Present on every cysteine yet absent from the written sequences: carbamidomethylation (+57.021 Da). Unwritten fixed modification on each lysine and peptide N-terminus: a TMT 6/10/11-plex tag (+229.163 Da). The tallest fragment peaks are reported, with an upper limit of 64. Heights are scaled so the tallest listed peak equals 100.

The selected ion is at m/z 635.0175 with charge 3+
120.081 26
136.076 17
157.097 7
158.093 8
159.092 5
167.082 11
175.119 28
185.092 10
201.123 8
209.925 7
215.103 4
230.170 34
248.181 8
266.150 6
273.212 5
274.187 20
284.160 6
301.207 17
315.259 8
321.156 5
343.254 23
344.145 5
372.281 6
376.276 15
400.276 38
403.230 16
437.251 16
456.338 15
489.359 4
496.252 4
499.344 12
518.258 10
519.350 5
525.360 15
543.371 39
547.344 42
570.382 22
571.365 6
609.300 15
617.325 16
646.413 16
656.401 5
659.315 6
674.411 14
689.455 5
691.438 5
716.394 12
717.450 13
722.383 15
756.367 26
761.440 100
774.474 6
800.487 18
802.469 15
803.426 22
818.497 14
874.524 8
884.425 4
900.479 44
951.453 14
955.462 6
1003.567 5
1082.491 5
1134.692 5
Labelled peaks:
* 175.119 = y1
* 274.187 = y2
* 403.230 = y3
* 518.258 = y4
* 617.325 = y5
* 716.394 = y6
* 803.426 = y7
* 900.479 = y8
* 301.207 = b1
* 400.276 = b2
* 547.344 = b3
* 646.413 = b4
* 761.440 = b5
* 874.524 = b6
* 1003.567 = b7
* 158.093 = y1-NH3
* 273.212 = a1
* 372.281 = a2
* 519.350 = a3
* 157.097 = internal PS-CO
* 167.082 = internal PS-H2O
* 185.092 = internal PS
* 215.103 = internal VD
* 266.150 = internal PSV-H2O
* 284.160 = internal PSV
* 344.145 = internal VDE
* 120.081 = immonium F
* 230.170 = whole tag
Best hit: AVFVDLEPSVVDEVR (99%)
Molecular formula: C83[13C]4H140N19[15N]O27
Calculated monoisotopic mass: 1902.0301 Da
Mass error: +0.3 ppm
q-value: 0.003

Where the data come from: The study compares the proteome response to acute heat shock in three amphipod species, two cold-adapted endemics and one widespread Holarctic species. Animals acclimated at 6 °C were exposed to 24.6 °C or kept at 6 °C for 24 h, with additional pre-exposure controls and a pooled reference, multiplexed by TMT 10-plex labelling. Recorded for this sample: organism: Eulimnogammarus verrucosus; material: whole body; mixed conditions: heat shock (24.6 °C, 24 h), control 6 °C before and after exposition, pooled reference. Digestion of the proteins employed trypsin. Acquisition was done on Q Exactive. These are deconvoluted peaks, so an ion of higher charge, the precursor included, can appear at its 1+ m/z.